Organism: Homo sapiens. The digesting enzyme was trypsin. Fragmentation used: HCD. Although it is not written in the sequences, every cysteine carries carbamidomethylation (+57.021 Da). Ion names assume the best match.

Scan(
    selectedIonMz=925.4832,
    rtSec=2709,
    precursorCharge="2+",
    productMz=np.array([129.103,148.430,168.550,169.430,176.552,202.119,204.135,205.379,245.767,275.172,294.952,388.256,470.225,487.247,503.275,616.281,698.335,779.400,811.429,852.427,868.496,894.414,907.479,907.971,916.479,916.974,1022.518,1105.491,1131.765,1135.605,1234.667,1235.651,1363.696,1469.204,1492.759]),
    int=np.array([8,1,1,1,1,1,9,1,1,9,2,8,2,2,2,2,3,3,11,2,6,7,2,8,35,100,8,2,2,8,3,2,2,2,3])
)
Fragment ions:
y2: 204.135
y3: 275.172
y4: 388.256
y5: 503.275
y7: 779.400
y8: 894.414
y9: 1022.518
y10: 1135.605
y11: 1234.667
y12: 1363.696
y13: 1492.759
b4: 487.247
b15 2+: 852.427
y1-H2O: 129.103
b4-NH3: 470.225
b6-NH3: 698.335
b7-NH3: 811.429
a2: 202.119
precursor-H2O 2+: 916.479
precursor-NH3 2+: 916.974
Proposed sequence: QTKEEVLKDFEDLAGK
Confidence: very strong, 99%
Runners-up: none
PTMs: none; Calculated monoisotopic mass: 1848.9469 Da; Share of listed intensity explained: 86%; Cleavages seen: 12 of 15; Protein match: tRNA (guanine(6)-N(2))-methyltransferase THUMP3 (THUMPD3, Q9BV44); Protein's organism: Homo sapiens; Measured neutral mass: 1848.952 Da; Order not shown by the fragments: Q1-K3, F10-E11